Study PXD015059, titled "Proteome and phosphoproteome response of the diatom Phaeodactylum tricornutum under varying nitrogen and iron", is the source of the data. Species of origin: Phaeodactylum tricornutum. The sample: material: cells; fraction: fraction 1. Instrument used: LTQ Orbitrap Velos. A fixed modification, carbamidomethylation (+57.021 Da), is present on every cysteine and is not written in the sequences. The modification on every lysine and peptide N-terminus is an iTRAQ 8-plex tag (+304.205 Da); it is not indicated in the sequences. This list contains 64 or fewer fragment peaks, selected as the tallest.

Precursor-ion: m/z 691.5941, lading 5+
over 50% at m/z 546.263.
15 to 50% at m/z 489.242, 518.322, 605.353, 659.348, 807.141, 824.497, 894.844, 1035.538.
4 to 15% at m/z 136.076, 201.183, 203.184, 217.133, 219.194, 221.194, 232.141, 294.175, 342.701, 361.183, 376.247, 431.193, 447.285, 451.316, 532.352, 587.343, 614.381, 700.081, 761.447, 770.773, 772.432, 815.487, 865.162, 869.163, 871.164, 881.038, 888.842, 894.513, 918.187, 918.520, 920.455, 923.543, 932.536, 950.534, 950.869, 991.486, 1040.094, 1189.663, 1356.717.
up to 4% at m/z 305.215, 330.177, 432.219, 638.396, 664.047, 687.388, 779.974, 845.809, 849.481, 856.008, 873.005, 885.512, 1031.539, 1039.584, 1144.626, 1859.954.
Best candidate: AAASPFADPTKKPDLSTAILGGAEGR
Confidence: 99%
Modified residues: only the fixed ones; Elemental formula: C132[13C]21H253N40[15N]3O46; Precursor mass error: -1.6 ppm; Explained intensity: 69%; Bonds covered: 18 of 25; Residues whose order the peaks leave open: A7-D8, P9-K12, P13-D14, S16-T17, G25-R26
Interpreted peaks: y2 232.141, whole tag 305.215, y7(2+) 330.177, y3 361.183, b1 376.247, PFAD internal 431.193, y4 432.219, b2 447.285, y5 489.242, b3 518.322, y6 546.263, b4-18 587.343, b4 605.353, y7 659.348, b12(3+) 700.081, b14(3+) 770.773, y8 772.432, y18(3+) 807.141, b6 849.481, y20(3+) 869.163, b17(3+) 871.164, b18(3+) 894.844, y21(3+) 918.187, y21(3+)+i 918.520, b19(3+) 932.536, y22(3+) 950.534, y22(3+)+i 950.869, y11 1031.539, b8 1035.538, y12 1144.626, y14 1356.717